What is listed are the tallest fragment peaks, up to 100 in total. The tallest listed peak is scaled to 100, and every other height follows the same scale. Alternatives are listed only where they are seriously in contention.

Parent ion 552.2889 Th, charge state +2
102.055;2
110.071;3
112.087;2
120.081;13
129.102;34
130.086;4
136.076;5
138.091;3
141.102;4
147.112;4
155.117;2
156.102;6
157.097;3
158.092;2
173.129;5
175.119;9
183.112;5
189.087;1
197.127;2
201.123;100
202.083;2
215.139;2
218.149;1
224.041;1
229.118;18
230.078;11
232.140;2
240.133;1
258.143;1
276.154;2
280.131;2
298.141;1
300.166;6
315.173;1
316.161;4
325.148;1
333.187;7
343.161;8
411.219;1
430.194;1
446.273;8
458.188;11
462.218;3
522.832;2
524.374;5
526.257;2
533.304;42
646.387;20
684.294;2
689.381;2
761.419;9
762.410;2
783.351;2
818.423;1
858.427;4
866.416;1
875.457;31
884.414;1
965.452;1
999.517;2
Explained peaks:
175.119  y1+ +R
232.140  y2+ +G
333.187  y3+ +T
446.273  y4+ +I
533.304  y5+ +S
646.387  y6+ +I
761.419  y7+ +D
875.457  y8+ +N
229.118  b2+ +DI
343.161  b3+ +N
458.188  b4+ +D
158.092  y1-NH3+
315.173  y3-H2O+
316.161  y3-NH3+
858.427  y8-NH3+
325.148  b3-H2O+
201.123  a2+
430.194  a4+
197.127  IT-H2O internal
202.083  ND-CO internal
215.139  IT internal
230.078  ND internal
112.087  immonium R-NH3
Top candidate: DINDISITGR - 0.99
Mods: none
Elemental formula: C45H78N14O18
Calculated mass: 1102.5619 Da
Mass error: +1.3 ppm
Share of listed intensity explained: 69%
Cleavages seen: 8 of 9
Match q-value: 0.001
Species: Bacillus subtilis
Measured neutral mass: 1102.563 Da
Cleavage: one end was not made by the enzyme
Residues the ladder does not order: D1-I2

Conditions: The analysed material came from Bacillus subtilis subsp. subtilis str. 168. Sample details: strain: 168. The enzyme used for digestion was trypsin. Which instrument? Q Exactive.